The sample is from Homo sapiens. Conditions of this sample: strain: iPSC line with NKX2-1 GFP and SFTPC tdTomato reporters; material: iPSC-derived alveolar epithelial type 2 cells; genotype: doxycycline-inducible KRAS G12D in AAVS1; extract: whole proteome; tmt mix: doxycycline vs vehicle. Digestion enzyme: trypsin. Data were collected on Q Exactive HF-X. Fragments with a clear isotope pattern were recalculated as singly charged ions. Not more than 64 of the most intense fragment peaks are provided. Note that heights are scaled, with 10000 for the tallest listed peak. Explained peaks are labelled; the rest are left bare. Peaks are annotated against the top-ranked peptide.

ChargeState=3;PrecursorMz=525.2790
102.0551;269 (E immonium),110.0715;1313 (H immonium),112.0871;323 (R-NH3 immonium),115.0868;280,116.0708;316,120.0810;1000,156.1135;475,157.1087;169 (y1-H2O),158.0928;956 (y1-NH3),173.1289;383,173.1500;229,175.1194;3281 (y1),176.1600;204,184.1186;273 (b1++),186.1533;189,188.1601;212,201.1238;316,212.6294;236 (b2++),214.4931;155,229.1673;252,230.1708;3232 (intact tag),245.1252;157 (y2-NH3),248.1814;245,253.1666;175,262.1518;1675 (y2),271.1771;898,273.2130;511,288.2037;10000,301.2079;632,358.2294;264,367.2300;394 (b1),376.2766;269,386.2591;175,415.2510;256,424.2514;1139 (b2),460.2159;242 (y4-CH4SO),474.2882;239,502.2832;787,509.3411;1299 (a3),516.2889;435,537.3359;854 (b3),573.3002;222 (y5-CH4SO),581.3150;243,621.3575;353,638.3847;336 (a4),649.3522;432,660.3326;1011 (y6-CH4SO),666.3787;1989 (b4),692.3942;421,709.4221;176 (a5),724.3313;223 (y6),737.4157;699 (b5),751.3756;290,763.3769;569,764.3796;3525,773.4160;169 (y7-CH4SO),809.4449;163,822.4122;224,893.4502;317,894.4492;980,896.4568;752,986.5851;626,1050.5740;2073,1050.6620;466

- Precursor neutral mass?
  Applying (m/z − 1.00728) × 3 yields 1572.815 Da.

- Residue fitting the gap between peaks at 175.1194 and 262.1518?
  The two peaks differ by 87.0324; this matches serine (S), residue mass 87.0320.

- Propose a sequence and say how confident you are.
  {"[+229.1629]-HGLEAISIM[+15.9949]DSR": "very high"}

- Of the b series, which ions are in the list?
  b1, b2, b3, b4 and b5.

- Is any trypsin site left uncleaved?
  The peptide contains none.

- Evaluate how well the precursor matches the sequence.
  The computed m/z is 525.2784; the error is therefore +1.2 ppm.

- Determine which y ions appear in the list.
  y1, y2 and y6.